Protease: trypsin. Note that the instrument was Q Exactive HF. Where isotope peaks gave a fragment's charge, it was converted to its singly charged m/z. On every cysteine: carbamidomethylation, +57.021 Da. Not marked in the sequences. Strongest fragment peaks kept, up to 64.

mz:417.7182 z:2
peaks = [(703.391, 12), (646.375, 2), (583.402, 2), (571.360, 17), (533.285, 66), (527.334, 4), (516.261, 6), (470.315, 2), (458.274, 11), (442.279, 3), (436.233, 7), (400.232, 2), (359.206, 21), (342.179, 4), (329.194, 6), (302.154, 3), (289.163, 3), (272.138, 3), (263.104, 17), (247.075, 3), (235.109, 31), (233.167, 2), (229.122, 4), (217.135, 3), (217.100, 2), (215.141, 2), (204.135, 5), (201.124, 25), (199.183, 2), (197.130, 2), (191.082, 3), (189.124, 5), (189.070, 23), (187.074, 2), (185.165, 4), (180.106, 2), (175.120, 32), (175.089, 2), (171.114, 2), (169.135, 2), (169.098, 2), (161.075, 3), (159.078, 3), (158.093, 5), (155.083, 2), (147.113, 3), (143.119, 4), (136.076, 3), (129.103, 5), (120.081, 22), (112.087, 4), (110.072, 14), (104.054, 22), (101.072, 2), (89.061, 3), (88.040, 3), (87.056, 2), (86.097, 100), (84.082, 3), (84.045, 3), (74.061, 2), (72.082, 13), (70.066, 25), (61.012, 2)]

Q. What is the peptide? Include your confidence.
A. MGLPFNR, probability 99%

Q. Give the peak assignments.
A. immonium L/I 86.097 | y(4) 533.285 | y(1) 175.120 | immonium P 70.066 | b(2) 189.070 | immonium M 104.054 | immonium F 120.081 | y(6) 703.391 | y(3) 436.233 | y(4)-NH3 516.261 | y(1)-NH3 158.093 | int. GL-CO 143.119 | immonium R-NH3 112.087 | a(2) 161.075 | b(3) 302.154 | y(2) 289.163 | y(2)-NH3 272.138 | y(5) 646.375 | int. GL 171.114 | immonium N 87.056

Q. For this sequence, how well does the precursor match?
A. That is an error of +0.1 ppm, since the calculated m/z is 417.7182.

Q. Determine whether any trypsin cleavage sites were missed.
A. Zero.